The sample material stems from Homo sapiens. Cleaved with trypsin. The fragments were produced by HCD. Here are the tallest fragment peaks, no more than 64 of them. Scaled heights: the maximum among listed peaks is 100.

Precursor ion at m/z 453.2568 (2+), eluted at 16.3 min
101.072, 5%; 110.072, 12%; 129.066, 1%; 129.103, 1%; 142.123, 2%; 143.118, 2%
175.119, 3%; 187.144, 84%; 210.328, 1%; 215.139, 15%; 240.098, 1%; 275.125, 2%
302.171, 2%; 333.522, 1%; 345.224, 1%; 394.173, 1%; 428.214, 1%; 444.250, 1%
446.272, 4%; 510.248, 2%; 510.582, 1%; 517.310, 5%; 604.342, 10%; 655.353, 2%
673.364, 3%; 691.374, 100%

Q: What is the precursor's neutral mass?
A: (m/z − 1.00728) × 2 = 904.499 Da.

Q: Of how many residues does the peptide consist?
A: 9 amino acid residues.

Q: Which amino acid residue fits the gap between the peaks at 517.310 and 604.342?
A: A residue mass of 87.032, that of serine (S), matches the observed gap of 87.032.

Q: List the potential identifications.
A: TISSATVAR (confidence 99%)

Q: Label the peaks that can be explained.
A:
y1 +R	175.119
y3 +VA	345.224
y4 +T	446.272
y5 +A	517.310
y6 +S	604.342
y7 +S	691.374
b2 +TI	215.139
b3 +S	302.171
y7-H2O	673.364
a2	187.144
precursor-H2O++	444.250